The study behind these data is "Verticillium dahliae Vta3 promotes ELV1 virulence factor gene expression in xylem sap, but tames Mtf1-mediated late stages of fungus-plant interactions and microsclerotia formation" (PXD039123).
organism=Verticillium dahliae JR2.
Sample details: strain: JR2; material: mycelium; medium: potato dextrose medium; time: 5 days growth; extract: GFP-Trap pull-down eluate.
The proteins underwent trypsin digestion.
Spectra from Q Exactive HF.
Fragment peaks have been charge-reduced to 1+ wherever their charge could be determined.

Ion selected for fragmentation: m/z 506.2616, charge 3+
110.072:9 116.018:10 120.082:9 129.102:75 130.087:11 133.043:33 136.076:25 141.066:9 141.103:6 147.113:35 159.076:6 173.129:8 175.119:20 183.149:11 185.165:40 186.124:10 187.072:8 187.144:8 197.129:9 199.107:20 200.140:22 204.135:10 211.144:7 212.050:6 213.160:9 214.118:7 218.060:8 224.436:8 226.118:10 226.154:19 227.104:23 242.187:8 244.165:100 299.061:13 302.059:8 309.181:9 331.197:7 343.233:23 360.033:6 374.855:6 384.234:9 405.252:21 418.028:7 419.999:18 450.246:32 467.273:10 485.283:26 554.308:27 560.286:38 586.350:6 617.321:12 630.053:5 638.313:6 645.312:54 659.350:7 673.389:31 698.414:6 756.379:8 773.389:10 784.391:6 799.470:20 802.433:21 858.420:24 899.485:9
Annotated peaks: 147.113 (y1), 244.165 (y2), 343.233 (y3), 560.286 (y5), 659.350 (y6), 773.389 (y7), 384.234 (b4), 485.283 (b5), 645.312 (b6), 858.420 (b8), 129.102 (y1-H2O), 130.087 (y1-NH3), 226.154 (y2-H2O), 756.379 (y7-NH3), 467.273 (b5-H2O), 617.321 (a6), 133.043 (imm. C(cam))
Shortlist:
  RLGGTC[Carbamidomethyl]VNVGC[Carbamidomethyl]VPK, 0.99
Theoretical neutral mass: 1515.7650 Da | Observed mass: 1515.763 Da | Stretches of unproven order: R1-G4, G10-C11